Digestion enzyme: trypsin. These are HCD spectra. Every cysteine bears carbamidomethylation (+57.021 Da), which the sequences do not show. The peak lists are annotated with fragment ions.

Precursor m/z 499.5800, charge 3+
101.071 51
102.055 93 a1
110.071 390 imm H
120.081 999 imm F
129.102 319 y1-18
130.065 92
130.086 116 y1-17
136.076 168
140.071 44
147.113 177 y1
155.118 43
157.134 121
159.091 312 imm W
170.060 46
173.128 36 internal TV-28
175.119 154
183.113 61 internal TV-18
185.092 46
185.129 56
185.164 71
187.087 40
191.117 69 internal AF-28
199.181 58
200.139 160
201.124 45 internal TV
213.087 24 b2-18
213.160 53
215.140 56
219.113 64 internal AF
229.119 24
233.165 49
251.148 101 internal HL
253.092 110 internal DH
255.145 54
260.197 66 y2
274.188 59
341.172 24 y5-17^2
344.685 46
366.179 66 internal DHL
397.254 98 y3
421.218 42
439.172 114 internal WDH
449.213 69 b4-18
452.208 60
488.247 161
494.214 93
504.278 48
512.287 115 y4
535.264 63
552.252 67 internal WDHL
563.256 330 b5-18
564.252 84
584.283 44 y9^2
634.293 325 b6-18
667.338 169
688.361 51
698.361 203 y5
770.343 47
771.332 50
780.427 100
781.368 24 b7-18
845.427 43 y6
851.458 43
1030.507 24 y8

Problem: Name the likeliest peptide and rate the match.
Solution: {"ETVHNAFWDHLK": 0.99}

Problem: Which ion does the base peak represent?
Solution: m/z 120.081, ion imm F, the immonium ion of phenylalanine.

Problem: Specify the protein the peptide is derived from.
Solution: T-complex protein 11 homolog (TCP11, Q8WWU5), residues 86 to 97.